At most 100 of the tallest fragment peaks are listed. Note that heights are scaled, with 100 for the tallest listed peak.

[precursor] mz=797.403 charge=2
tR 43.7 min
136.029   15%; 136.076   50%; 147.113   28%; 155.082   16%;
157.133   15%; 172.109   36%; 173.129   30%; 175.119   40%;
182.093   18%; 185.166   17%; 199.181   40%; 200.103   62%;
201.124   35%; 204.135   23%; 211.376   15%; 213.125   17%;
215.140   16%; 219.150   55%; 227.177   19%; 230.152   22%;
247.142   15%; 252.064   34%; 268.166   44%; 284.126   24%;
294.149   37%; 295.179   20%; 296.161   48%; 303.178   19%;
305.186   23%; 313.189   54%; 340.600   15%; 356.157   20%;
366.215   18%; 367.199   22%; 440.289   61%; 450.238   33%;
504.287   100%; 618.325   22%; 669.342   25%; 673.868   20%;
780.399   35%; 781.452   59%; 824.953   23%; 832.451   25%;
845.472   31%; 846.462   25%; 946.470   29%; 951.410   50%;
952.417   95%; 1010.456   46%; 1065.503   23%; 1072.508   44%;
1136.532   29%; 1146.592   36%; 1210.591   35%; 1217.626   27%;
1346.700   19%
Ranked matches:
* QALATVNDYNPLM(ox)K [firm]
Share of listed intensity explained: 42%
Bonds covered: 8 of 13
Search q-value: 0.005
Precursor neutral mass: 1592.791 Da
Peak identities:
136.076 immonium Y
147.113 y1
172.109 a2
182.093 b2-H2O
200.103 b2
230.152 y2-CH4SO
294.149 y2
295.179 b3-H2O
296.161 b3-NH3
313.189 b3
366.215 b4-H2O
367.199 b4-NH3
440.289 y4-CH4SO
504.287 y4
618.325 y5
946.470 y8-CH4SO
1010.456 y8
1072.508 b10-H2O
1210.591 y10
1217.626 y11-CH4SO

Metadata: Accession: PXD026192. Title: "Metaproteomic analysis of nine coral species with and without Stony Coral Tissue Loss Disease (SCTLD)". Proteolysis: trypsin. What were the spectra measured on? Orbitrap Fusion Lumos.